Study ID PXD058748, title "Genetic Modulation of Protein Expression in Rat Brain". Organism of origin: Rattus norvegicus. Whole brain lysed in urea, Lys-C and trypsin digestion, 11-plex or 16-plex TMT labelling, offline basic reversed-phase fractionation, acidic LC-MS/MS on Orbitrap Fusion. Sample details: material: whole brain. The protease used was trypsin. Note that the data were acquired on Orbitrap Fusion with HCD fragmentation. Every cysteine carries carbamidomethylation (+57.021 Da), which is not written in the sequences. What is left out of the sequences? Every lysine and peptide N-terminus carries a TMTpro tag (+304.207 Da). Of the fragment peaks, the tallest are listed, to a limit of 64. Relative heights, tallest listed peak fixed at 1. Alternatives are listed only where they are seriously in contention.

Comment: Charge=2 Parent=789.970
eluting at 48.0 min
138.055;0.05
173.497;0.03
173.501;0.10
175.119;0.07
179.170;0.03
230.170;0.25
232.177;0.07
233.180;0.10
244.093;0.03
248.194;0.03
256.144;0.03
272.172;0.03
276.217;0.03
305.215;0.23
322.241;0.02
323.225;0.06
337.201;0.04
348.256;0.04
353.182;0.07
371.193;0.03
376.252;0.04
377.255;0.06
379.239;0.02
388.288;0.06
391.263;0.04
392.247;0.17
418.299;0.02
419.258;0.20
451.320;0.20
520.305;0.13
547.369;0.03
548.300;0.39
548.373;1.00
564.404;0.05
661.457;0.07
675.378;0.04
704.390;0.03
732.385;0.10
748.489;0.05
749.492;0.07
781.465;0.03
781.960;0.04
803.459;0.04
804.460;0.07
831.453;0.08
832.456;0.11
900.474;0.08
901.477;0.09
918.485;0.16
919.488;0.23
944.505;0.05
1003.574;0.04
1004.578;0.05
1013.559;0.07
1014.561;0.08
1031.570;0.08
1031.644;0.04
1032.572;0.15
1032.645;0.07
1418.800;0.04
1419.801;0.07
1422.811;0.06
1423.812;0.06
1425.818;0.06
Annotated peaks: y1 +K = 451.320, y2 +P = 548.373, y3 +I = 661.457, y4 +S = 748.489, y7 +PSV = 1031.644, b1 +N = 419.258, b2 +E = 548.300, b4 +PS = 732.385, b5 +V = 831.453, b6 +S = 918.485, b7 +I = 1031.570, b6-18 = 900.474, b7-18 = 1013.559, a1 = 391.263, a2 = 520.305, a4 = 704.390, a5 = 803.459, a7 = 1003.574, precursor-17(2+) = 781.465, int. PSVS = 371.193, whole tag = 305.215, precursor-17(2+)+i = 781.960, b7-18+i = 1014.561
Top candidate: NEPSVSIPK
Reliability: 99%
Other contenders: -
Modified residues: only the fixed ones
Theoretical neutral mass: 1577.9274 Da
Intensity explained: 54%
Backbone bonds with an ion: 7 of 8
Observed mass: 1577.925 Da
Order not fixed by the main ion series: P3-S4